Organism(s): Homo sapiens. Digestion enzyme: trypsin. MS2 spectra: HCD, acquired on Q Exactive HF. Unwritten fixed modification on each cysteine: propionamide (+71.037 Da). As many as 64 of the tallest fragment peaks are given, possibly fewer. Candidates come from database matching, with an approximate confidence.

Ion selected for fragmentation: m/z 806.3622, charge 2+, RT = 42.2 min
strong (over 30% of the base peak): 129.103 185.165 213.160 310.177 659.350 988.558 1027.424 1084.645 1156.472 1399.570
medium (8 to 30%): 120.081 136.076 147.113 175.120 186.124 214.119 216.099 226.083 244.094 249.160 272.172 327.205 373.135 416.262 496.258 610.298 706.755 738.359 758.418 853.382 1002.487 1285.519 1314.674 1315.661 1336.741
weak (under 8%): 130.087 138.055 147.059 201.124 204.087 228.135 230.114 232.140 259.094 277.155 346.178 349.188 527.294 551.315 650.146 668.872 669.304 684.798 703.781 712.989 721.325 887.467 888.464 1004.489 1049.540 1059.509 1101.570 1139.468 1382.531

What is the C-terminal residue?
Residue: lysine (K).

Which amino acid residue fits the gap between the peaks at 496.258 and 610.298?
The gap equals 114.040 and corresponds to asparagine (N), which has a residue mass of 114.043.

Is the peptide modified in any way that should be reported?
Negative.

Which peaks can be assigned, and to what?
y1 +K at 147.113, y2 +Y at 310.177, y3 +W at 496.258, y4 +N at 610.298, y5 +Q at 738.359, y6 +D at 853.382, y7 +C at 1027.424, y8 +E at 1156.472, y9 +E at 1285.519, y10 +N at 1399.570, b2 +VL at 213.160, b3 +N at 327.205, y1-18 at 129.103, y1-17 at 130.087, y5-17 at 721.325, y8-17 at 1139.468, y10-17 at 1382.531, a2 at 185.165, internal NE-28 at 216.099, internal NE-18 at 226.083, internal LN at 228.135, internal NE at 244.094, internal EE at 259.094, internal NEE at 373.135, Imm-Y at 136.076

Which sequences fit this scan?
VLNEECDQNWYK (0.99)

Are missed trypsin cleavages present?
None.

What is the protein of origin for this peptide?
Growth factor receptor-bound protein 2 (GRB2, P62993), residues 27 to 38.

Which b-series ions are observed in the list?
b2 and b3.